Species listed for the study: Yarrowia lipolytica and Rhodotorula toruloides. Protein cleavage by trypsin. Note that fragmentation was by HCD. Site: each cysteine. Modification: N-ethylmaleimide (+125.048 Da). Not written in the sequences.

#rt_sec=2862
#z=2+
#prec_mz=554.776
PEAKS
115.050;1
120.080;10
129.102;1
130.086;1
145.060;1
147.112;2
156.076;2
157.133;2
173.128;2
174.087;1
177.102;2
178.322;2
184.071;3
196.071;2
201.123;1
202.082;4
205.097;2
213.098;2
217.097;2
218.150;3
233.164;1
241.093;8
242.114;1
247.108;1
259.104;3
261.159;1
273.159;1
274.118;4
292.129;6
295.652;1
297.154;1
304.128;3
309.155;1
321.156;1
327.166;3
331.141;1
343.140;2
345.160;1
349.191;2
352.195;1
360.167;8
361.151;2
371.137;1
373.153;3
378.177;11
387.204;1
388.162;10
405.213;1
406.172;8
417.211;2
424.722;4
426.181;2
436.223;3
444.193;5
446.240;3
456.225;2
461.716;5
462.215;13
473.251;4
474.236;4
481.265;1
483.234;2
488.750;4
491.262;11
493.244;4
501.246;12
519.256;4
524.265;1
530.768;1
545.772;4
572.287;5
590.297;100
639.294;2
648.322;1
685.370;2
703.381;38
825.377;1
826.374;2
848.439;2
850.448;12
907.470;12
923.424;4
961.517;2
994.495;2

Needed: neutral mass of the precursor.
1107.537 Da, calculated as (m/z − 1.00728) × 2.

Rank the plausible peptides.
GGSGFLPGSMAK, very strong

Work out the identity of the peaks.
115.050 b2, 120.080 immonium F, 129.102 y1-H2O, 130.086 y1-NH3, 145.060 internal GS, 147.112 y1, 174.087 a3, 177.102 internal GF-CO, 184.071 b3-H2O, 201.123 y2-NH3, 202.082 b3, 205.097 internal GF, 218.150 y2, 233.164 internal FL-CO, 241.093 b4-H2O, 242.114 internal PGS, 259.104 b4, 261.159 internal FL, 274.118 internal SGF-H2O, 292.129 internal SGF, 295.652 y6++, 349.191 y3, 352.195 y7++, 373.153 internal PGSM, 378.177 a5, 388.162 b5-H2O, 405.213 internal SGFL, 406.172 b5, 417.211 y8-NH3++, 436.223 y4, 444.193 internal PGSMA, 488.750 y10-H2O++, 491.262 a6, 493.244 y5, 501.246 b6-H2O, 519.256 b6, 545.772 p-H2O++, 572.287 y6-H2O, 590.297 y6, 685.370 y7-H2O, 703.381 y7, 850.448 y8, 907.470 y9, 994.495 y10

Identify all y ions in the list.
y1, y2, y3, y4, y5, y6, y7, y8, y9 and y10.

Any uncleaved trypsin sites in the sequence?
Missed cleavages: none.

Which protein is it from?
Actin cytoskeleton-regulatory complex protein PAN1 (RHTO0S_09e05666g, A0A061B9I6, Rhodotorula toruloides), residues 209 to 220 (shared; other genes: 1).